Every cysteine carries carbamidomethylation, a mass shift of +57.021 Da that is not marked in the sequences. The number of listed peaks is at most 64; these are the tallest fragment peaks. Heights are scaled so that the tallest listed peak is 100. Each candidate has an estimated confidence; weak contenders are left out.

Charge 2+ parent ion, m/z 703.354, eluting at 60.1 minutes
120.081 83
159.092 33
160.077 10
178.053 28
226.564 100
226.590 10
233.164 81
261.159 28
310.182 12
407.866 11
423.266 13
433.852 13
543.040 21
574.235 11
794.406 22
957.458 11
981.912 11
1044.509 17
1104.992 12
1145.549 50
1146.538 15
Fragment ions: y2 +YK 310.182, y3 +L 423.266, y6 +DQQ 794.406, y7 +Y 957.458, y8 +S 1044.509, y9 +T 1145.549, b2 +FL 261.159, a2 233.164, imm F 120.081
Top hit: FLTSYDQQLYK
Confidence: 0.99
Monoisotopic mass: 1404.6925 Da; Bonds covered: 6 of 10; Protein match: ABC transporter substrate-binding protein (CBS1_00235, A0ABX5QVM0); Organism: Fervidobacterium changbaicum; Neutral mass: 1404.693 Da; Order taken from the database: F1-L2, D6-Q8, Y10-K11

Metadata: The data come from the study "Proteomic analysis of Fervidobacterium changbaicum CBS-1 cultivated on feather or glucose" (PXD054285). Sample origin: Fervidobacterium changbaicum. Sample conditions: strain: CBS-1; genome: CP026721. Proteolytic enzyme: trypsin. Instrument = Orbitrap Exploris 480.